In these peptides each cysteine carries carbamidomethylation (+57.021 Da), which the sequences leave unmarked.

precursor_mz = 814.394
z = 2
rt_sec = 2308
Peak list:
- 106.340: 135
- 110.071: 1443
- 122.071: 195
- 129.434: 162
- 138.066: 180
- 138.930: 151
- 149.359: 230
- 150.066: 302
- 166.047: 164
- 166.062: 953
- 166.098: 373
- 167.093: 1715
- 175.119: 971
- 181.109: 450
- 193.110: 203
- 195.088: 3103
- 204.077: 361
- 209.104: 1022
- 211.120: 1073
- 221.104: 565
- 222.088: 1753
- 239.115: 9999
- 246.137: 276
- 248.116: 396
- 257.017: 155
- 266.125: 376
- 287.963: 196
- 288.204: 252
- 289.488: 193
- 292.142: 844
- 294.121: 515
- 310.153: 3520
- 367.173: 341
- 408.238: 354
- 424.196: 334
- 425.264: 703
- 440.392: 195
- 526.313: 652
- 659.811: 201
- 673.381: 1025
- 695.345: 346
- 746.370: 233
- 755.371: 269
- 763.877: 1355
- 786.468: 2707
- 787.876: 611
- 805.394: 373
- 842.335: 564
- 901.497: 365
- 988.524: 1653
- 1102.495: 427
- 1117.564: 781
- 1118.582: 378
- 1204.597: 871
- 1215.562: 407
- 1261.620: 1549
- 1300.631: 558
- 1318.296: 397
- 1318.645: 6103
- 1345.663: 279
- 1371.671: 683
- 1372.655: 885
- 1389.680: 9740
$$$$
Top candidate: THAGGSESDIFTHLR
P(correct): 99%
Alternatives: -
Modifications: none
Theoretical neutral mass: 1626.7750 Da
Intensity explained: 78%
Protein: Fibrinogen alpha chain (FGA, A0A6J2DLB9)
Residues: 555-569
Assigned peaks: {"175.119": "y1", "288.204": "y2", "425.264": "y3", "526.313": "y4", "673.381": "y5", "786.468": "y6", "901.497": "y7", "988.524": "y8", "1117.564": "y9", "1204.597": "y10", "1261.620": "y11", "1318.645": "y12", "1389.680": "y13", "695.345": "y13^2", "763.877": "y14^2", "239.115": "b2", "310.153": "b3", "367.173": "b4", "424.196": "b5", "842.335": "b9", "1102.495": "b11", "408.238": "y3-NH3", "1300.631": "y12-H2O", "1371.671": "y13-H2O", "1372.655": "y13-NH3", "221.104": "b2-H2O", "292.142": "b3-H2O", "211.120": "a2", "805.394": "parent-H2O^2", "181.109": "internal HA-CO", "209.104": "internal HA", "266.125": "internal HAG", "110.071": "H immonium"}

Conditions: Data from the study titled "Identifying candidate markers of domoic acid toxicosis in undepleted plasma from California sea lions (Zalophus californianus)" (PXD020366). Taxon: Zalophus californianus. Cleaved with trypsin. Recorded on Orbitrap Fusion Lumos.